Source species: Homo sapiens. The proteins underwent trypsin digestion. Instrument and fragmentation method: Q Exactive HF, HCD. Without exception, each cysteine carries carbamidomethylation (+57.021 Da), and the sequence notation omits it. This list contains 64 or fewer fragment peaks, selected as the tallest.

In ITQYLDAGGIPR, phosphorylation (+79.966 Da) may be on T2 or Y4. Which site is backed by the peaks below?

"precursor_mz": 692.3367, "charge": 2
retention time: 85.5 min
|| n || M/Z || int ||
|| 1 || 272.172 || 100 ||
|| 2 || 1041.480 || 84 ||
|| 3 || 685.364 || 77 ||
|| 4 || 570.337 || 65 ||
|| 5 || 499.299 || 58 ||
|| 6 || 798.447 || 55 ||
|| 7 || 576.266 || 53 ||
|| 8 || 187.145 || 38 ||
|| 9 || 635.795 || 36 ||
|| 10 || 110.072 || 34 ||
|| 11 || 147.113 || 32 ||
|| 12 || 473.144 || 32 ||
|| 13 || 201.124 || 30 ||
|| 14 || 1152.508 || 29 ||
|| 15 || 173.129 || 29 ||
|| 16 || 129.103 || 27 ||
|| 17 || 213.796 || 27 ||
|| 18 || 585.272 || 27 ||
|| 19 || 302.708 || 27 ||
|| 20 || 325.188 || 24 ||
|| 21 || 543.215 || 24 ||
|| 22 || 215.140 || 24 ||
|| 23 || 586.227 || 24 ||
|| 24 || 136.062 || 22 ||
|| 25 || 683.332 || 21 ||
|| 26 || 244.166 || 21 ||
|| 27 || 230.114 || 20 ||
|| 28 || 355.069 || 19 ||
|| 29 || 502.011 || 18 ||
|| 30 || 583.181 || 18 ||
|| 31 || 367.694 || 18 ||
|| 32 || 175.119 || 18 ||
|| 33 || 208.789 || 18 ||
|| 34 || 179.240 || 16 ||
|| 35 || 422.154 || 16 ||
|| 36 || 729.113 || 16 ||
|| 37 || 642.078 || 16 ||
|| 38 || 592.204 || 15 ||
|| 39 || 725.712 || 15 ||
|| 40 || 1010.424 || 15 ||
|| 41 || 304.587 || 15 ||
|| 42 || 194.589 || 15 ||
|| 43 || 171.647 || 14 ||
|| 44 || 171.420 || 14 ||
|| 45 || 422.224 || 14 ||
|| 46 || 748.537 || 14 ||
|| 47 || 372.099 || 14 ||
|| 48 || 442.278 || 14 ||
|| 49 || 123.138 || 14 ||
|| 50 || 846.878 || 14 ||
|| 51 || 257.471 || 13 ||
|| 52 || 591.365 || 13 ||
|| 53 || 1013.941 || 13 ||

Y4 bears the modification, and the peptide is ITQY[Phospho]LDAGGIPR. Localization to Y4 is in line with b2+ at 215.140, y10++ at 585.272 and y9+ at 1041.480; localization to T2 is not.

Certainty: 99%
Explained peaks: {"y2+": 272.17, "y9+": 1041.48, "y7+": 685.36, "y6+": 570.34, "y5+": 499.30, "y8+": 798.45, "y10-H2O++": 576.27, "a2+": 187.15, "y11++": 635.80, "int TQY[Phospho]": 473.14, "y10-NH3+": 1152.51, "y10++": 585.27, "b3-H2O+": 325.19, "b2+": 215.14, "b4+": 586.23, "parent-H2O++": 683.33, "int TQ": 230.11, "y1+": 175.12, "int QY[Phospho]": 372.10, "y4+": 442.28}